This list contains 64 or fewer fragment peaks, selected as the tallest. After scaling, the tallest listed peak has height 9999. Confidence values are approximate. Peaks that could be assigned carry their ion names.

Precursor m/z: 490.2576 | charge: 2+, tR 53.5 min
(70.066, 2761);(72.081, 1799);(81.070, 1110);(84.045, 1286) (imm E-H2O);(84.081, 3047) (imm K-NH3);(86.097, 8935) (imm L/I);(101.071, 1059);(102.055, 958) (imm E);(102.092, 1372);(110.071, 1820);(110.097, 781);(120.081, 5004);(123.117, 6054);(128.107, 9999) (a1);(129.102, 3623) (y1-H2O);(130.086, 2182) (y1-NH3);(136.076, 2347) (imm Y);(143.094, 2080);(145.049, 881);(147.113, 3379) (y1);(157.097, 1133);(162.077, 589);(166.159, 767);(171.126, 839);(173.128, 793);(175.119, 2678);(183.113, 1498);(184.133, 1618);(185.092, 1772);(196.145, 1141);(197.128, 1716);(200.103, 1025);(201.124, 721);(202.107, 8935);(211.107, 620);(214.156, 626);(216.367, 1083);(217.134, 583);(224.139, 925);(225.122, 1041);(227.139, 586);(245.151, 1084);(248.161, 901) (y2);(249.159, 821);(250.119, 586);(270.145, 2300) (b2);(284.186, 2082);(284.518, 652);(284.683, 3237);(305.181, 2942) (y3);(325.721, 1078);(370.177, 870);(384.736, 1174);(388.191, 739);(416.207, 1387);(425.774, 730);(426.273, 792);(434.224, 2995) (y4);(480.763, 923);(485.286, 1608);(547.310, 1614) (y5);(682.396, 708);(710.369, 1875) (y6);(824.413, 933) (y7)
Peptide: (ac)-LNYIEGTK (90%)
Modified residues: acetylation on the N-terminus; Elemental formula: C44H70N10O15; Calculated monoisotopic mass: 978.5022 Da; Matched intensity: 40%; Backbone bonds with an ion: 7 of 7; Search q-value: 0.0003; Measured neutral mass: 978.501 Da; Stretches of unproven order: none

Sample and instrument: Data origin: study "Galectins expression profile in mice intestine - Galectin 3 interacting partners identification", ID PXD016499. The material is from Mus musculus. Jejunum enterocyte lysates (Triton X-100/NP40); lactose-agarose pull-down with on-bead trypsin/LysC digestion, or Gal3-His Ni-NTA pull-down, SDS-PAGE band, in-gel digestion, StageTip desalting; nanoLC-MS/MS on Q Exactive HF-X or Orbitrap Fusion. Recorded for this sample: strain: C57BL/6; material: jejunum enterocytes. Peptides were generated by digestion with trypsin. Fragmentation by HCD.